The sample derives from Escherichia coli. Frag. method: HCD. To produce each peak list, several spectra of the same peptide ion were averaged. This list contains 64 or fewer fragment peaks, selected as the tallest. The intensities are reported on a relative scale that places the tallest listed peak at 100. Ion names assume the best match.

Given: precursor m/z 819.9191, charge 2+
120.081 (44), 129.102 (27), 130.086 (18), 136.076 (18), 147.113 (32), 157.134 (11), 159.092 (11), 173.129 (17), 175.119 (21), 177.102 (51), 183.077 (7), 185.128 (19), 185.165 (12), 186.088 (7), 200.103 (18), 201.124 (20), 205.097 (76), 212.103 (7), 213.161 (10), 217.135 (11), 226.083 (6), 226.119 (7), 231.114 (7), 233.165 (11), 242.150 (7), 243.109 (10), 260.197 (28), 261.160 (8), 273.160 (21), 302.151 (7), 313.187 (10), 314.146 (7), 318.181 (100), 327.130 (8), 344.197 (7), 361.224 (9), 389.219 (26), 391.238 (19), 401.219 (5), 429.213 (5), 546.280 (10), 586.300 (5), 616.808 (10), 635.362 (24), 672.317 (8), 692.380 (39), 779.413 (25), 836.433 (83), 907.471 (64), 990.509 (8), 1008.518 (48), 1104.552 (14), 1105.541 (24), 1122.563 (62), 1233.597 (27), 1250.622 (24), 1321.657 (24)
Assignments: 147.11 y1; 260.20 y2; 391.24 y3; 635.36 y5; 692.38 y6; 779.41 y7; 836.43 y8; 907.47 y9; 1008.52 y10; 1122.56 y11; 1250.62 y12; 1321.66 y13; 205.10 b2; 318.18 b3; 389.22 b4; 129.10 y1-H2O; 130.09 y1-NH3; 990.51 y10-H2O; 1104.55 y11-H2O; 1105.54 y11-NH3; 1233.60 y12-NH3; 616.81 y12-H2O²⁺; 177.10 a2; 361.22 a4; 157.13 internal LA-CO; 185.13 internal LA; 200.10 internal AQ; 233.17 internal FL-CO; 243.11 internal QN; 261.16 internal FL; 302.15 internal GPF; 313.19 internal LAQ; 314.15 internal AQN; 120.08 F immonium
Peptide call: GFLAQNTAGSGPFMLK
ID confidence: 99%
Mods: none
Formula: C74H115N19O21S
Bonds covered: 13 of 15
Protein match: Probable D,D-dipeptide-binding periplasmic protein DdpA (ddpA, P76128)
Taxon: Escherichia coli